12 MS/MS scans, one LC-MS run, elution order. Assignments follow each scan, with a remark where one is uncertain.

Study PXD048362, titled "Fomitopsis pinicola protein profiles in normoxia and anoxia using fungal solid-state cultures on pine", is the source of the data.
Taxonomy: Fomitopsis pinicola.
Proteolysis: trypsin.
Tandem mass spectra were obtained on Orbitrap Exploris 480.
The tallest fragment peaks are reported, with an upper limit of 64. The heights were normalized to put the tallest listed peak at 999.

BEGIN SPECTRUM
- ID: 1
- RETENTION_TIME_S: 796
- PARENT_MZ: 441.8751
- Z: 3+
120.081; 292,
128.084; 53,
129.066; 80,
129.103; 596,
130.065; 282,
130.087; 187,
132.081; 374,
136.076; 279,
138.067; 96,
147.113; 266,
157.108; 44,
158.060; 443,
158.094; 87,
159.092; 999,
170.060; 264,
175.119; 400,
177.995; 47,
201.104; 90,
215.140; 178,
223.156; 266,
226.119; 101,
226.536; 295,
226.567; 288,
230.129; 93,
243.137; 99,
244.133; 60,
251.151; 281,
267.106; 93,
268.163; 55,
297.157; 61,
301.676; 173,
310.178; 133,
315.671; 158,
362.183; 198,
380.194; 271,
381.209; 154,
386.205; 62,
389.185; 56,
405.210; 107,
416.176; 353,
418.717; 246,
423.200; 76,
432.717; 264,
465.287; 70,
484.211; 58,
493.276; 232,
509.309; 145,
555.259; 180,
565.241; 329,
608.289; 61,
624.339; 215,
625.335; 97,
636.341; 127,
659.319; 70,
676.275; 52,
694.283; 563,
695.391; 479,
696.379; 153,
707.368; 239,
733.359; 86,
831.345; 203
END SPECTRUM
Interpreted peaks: 157.108 (y1-H2O), 158.094 (y1-NH3), 175.119 (y1), 223.156 (a2), 251.151 (b2), 315.671 (b5++), 362.183 (b3-H2O), 380.194 (b3), 405.210 (y3), 416.176 (y6++), 493.276 (b4), 565.241 (y4), 676.275 (y5-H2O), 694.283 (y5), 831.345 (y6)
Leading candidate: HLEIHEC(cam)TER
Estimated confidence: secure

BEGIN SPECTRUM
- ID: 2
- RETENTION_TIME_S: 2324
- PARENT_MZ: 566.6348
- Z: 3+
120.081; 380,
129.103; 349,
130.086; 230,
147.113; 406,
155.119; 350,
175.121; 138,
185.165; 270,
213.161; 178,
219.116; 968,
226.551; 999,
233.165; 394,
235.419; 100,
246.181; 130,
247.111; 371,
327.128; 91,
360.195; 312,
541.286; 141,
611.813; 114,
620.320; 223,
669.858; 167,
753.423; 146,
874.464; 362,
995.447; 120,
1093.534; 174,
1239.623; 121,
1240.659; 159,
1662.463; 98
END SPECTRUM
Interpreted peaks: 129.103 (y1-H2O), 130.086 (y1-NH3), 147.113 (y1), 185.165 (VL-CO internal), 213.161 (VL internal), 219.116 (a2), 246.181 (y2), 247.111 (b2), 360.195 (b3), 541.286 (y10++), 611.813 (y12-NH3++), 620.320 (y12++), 669.858 (y13++), 753.423 (y6), 1239.623 (y12)
Leading candidate: M(ox)VLVGTGGVDHQELVK
Estimated confidence: probable

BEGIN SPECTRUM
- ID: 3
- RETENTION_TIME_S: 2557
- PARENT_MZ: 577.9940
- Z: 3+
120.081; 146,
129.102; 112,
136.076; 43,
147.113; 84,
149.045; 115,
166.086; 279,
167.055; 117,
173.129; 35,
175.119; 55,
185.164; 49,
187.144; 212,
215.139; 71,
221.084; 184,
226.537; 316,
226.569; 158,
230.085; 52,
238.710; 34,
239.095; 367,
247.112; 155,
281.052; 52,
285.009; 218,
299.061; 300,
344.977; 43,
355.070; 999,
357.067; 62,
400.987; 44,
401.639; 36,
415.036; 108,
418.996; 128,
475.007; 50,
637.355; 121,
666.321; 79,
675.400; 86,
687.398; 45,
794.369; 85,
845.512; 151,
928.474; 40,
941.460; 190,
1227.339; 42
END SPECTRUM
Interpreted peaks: 129.102 (y1-H2O), 147.113 (y1), 247.112 (b2), 637.355 (y13++), 675.400 (y6), 845.512 (y8)
Leading candidate: VM(ox)IVTGGNVGIGKETIK
Estimated confidence: probable

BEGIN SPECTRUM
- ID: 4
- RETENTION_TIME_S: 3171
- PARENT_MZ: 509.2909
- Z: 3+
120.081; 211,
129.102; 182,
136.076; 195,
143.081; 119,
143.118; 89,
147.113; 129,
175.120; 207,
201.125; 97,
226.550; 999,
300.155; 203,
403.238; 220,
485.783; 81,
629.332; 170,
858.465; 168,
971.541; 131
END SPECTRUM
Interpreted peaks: 143.081 (b2), 175.120 (y1), 300.155 (ALD internal), 629.332 (y5), 858.465 (y7), 971.541 (y8)
Leading candidate: AALDALITKPEVER
Estimated confidence: probable

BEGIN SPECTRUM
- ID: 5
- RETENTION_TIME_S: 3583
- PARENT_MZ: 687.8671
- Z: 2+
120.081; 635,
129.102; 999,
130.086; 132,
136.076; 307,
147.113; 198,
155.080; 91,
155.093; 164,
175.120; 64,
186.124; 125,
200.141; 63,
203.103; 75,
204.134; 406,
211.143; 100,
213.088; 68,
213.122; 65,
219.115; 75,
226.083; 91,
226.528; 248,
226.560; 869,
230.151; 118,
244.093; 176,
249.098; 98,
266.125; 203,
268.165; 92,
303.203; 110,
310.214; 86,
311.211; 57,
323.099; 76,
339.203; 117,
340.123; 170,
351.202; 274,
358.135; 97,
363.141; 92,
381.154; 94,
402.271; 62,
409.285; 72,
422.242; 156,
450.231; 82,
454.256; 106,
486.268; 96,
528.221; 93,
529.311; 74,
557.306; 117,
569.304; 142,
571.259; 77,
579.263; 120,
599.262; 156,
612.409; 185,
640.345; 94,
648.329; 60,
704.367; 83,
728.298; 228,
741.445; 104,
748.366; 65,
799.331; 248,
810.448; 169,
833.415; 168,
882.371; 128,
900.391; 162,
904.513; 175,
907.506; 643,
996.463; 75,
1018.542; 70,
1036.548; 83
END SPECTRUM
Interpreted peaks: 129.102 (y1-H2O), 130.086 (y1-NH3), 136.076 (imm Y), 147.113 (y1), 186.124 (y2-H2O), 204.134 (y2), 226.083 (b2-H2O), 244.093 (b2), 303.203 (y3), 310.214 (PLV internal), 340.123 (b3-H2O), 358.135 (b3), 402.271 (y4), 612.409 (y6), 741.445 (y7), 904.513 (y8)
Leading candidate: ENNLYEPLVVGK
Estimated confidence: secure
Further peaks fit a co-eluting peptide: HQDFAEATKEPGLAFAFGK [z=3] - 266.125 (b2), 351.202 (y3), 381.154 (b3), 422.242 (y4), 528.221 (b4), 569.304 (y5), 640.345 (y6), 728.298 (b6), 799.331 (b7), 810.448 (y8), 907.506 (y9), 1036.548 (y10)

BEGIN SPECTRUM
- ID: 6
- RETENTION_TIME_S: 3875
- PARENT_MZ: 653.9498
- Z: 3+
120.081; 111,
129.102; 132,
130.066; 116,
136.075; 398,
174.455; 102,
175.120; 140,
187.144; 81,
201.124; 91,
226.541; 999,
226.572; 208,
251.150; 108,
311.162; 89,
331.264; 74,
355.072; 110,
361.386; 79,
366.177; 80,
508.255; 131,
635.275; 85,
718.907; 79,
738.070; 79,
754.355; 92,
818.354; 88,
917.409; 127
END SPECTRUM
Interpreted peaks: 120.081 (imm F), 136.075 (imm Y), 175.120 (y1), 251.150 (b2), 366.177 (b3), 508.255 (y4), 754.355 (y6-CH4SO), 818.354 (y6)
Leading candidate: HLDPWDSQYYM(ox)GEFR
Estimated confidence: probable

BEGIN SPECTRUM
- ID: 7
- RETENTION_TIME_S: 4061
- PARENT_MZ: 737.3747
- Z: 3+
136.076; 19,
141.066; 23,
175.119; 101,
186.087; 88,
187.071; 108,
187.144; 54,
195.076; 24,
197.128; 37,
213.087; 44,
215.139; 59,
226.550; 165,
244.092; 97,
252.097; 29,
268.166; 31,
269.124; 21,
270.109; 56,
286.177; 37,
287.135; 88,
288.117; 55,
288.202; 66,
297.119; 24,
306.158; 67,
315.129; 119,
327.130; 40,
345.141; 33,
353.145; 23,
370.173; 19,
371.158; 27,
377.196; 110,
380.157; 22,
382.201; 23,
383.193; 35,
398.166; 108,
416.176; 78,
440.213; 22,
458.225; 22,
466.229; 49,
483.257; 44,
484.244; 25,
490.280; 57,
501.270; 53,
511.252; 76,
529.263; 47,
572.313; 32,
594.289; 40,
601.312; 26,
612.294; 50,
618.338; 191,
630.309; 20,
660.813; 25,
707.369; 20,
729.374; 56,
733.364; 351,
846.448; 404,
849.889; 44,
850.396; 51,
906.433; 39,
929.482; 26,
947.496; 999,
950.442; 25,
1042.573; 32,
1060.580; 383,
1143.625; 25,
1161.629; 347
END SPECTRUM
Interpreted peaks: 136.076 (imm Y), 175.119 (y1), 268.166 (b3-H2O), 286.177 (b3), 288.202 (y2), 612.294 (y10++), 660.813 (y11++), 849.889 (y14++), 850.396 (y14++ M+1), 906.433 (y15++)
Leading candidate: LATLISQYPGDDVYRDDLR
Estimated confidence: probable

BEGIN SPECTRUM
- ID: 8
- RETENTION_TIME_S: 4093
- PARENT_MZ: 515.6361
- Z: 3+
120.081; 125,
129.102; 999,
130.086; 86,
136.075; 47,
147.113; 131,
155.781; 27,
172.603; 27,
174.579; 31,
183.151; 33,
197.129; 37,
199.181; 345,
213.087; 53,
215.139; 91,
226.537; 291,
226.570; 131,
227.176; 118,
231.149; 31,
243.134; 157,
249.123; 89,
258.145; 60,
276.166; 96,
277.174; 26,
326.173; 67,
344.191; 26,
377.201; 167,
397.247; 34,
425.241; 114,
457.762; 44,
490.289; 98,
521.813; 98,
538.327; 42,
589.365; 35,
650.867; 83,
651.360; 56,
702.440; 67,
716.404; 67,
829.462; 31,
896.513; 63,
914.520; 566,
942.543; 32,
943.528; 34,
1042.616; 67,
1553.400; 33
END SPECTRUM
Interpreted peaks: 120.081 (imm F), 129.102 (y1-H2O), 130.086 (y1-NH3), 147.113 (y1), 197.129 (IT-H2O internal), 199.181 (a2), 213.087 (PD internal), 215.139 (IT internal), 227.176 (b2), 243.134 (LE internal), 258.145 (y2-H2O), 326.173 (PDL internal), 377.201 (y3), 425.241 (PDLV internal), 457.762 (y8++), 490.289 (y4), 521.813 (y9++), 538.327 (PDLVI internal), 589.365 (y5), 650.867 (y11-H2O++), 651.360 (y11-NH3++), 702.440 (y6), 716.404 (y12++), 896.513 (y8-H2O), 914.520 (y8), 1042.616 (y9)
Leading candidate: ILEFKPDLVITEK
Estimated confidence: secure

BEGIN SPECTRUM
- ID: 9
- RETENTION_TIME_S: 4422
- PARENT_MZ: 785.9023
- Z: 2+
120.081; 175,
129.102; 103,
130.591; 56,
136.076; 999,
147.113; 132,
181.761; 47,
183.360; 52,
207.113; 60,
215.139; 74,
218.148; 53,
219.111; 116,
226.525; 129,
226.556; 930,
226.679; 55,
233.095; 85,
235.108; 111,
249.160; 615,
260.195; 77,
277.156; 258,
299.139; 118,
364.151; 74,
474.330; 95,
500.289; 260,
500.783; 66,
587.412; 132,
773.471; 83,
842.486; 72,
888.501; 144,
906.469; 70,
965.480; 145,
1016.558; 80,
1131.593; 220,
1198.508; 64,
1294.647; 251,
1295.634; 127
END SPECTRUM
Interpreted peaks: 129.102 (y1-H2O), 136.076 (imm Y), 147.113 (y1), 215.139 (LT internal), 249.160 (a2), 260.195 (y2), 277.156 (b2), 474.330 (y4), 587.412 (y5), 773.471 (y7), 888.501 (y8), 1016.558 (y9), 1131.593 (y10), 1198.508 (b10), 1294.647 (y11)
Leading candidate: IYYDQDADLTLLK
Estimated confidence: secure

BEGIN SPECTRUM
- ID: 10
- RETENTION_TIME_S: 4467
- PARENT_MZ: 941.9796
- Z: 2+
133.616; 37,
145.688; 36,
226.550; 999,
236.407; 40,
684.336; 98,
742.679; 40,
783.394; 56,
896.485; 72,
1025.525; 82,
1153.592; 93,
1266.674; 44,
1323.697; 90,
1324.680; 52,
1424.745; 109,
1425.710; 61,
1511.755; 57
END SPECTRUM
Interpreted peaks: 684.336 (y6), 783.394 (y7), 896.485 (y8), 1025.525 (y9), 1153.592 (y10), 1266.674 (y11), 1323.697 (y12), 1424.745 (y13), 1511.755 (y14)
Leading candidate: VANSSTGLQELVATYSSR
Estimated confidence: secure

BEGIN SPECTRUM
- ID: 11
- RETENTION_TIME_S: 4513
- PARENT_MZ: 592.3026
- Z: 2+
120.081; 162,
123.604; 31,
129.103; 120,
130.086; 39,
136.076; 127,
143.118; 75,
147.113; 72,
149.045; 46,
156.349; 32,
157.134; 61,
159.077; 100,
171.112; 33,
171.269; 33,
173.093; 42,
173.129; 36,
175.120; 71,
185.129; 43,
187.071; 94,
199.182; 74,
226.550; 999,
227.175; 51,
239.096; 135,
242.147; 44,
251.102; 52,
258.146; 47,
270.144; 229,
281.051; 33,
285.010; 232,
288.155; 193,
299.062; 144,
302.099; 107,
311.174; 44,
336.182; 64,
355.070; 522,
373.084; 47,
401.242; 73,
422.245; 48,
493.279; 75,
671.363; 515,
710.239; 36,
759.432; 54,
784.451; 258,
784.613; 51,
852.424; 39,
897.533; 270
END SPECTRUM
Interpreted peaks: 120.081 (imm F), 129.103 (y1-H2O), 130.086 (y1-NH3), 136.076 (imm Y), 147.113 (y1), 159.077 (a2), 187.071 (b2), 258.146 (y2-NH3), 302.099 (b3), 422.245 (y3), 493.279 (y4)
Leading candidate: DADYILAFQK
Estimated confidence: uncertain
Alternatives: DADYLLAFQK (uncertain)
Further peaks fit a co-eluting peptide: SSIIIPNVWR [z=2] - 175.120 (y1), 288.155 (b3), 401.242 (b4), 671.363 (y5), 784.451 (y6), 897.533 (y7)

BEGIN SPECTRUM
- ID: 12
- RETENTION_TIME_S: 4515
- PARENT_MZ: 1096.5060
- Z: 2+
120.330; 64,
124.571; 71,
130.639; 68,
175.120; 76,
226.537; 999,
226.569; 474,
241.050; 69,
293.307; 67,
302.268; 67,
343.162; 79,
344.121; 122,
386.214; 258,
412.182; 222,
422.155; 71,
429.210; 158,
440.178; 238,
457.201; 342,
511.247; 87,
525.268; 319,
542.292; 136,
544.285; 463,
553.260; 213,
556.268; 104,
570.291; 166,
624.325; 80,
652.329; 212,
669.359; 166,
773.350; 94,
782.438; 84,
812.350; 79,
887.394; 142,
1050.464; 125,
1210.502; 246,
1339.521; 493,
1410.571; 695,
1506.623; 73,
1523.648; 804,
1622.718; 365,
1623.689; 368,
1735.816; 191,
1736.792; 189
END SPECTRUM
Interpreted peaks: 175.120 (y1), 343.162 (DNI internal), 344.121 (b4), 386.214 (y3), 429.210 (a5), 440.178 (b5-NH3), 457.201 (b5), 542.292 (a6), 544.285 (y5), 553.260 (b6-NH3), 570.291 (b6), 652.329 (b7-NH3), 669.359 (b7), 773.350 (y7), 782.438 (b8), 887.394 (y8), 1050.464 (y9), 1210.502 (y10), 1339.521 (y11), 1410.571 (y12), 1506.623 (y13-NH3), 1523.648 (y13), 1622.718 (y14), 1735.816 (y15)
Leading candidate: GGDNILVLAEC(cam)YNNDGTPNR
Estimated confidence: secure